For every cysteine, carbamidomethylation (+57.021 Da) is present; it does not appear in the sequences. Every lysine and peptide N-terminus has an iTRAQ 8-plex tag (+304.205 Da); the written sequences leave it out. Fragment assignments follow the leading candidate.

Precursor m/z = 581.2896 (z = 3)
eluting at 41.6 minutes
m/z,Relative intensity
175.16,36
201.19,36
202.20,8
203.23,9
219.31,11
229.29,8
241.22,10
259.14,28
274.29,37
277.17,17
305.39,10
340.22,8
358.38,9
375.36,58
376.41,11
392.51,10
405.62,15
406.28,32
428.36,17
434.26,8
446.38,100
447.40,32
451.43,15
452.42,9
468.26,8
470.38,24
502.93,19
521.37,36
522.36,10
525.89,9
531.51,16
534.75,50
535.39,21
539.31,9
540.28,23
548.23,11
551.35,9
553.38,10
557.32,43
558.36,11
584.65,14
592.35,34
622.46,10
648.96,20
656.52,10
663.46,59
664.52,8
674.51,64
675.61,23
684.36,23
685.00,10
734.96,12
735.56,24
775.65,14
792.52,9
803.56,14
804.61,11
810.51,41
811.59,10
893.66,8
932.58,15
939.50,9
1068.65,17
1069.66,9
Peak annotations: y1 +R at 175.16 | y2 +V at 274.29 | y3 +T at 375.36 | y4 +A at 446.38 | y6 +VE at 674.51 | y7 +E at 803.56 | y8 +E at 932.58 | y9++ +M(ox) at 540.28 | b2 +SE at 521.37 | b3 +A at 592.35 | b4 +A at 663.46 | b5 +M(ox) at 810.51 | b6 +E at 939.50 | b6++ at 470.38 | b7 +E at 1068.65 | b7++ at 534.75 | b8++ +V at 584.65 | b9++ +E at 648.96 | b10++ +A at 684.36 | b11++ +T at 734.96 | y4-H2O at 428.36 | b5-H2O at 792.52 | b7-H2O++ at 525.89 | b12-H2O++ at 775.65 | y3 isotope at 376.41 | y4 isotope at 447.40 | b2 isotope at 522.36 | b4 isotope at 664.52 | y6 isotope at 675.61 | b5 isotope at 811.59 | b7 isotope at 1069.66
Peptide candidates:
1) SEAAM(ox)EEVEATVR (99%)
Precursor error: -2.1 ppm
Intensity explained: 64%
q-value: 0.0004
Protein: HscB mitochondrial iron-sulfur cluster co-chaperone (Hscb, A0A8I6A2K9)
Residues: 176-188
Observed mass: 1740.847 Da
Residues the ladder does not order: S1-E2

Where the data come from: Organism(s): Rattus rattus. Experimental condition: material: INS-1E insulinoma cells; strain: INS-1E. Enzyme: trypsin. For these measurements the instrument was LTQ Orbitrap Velos and fragmentation was done by CID. MS2 resolution: low (0.5 m/z tolerance).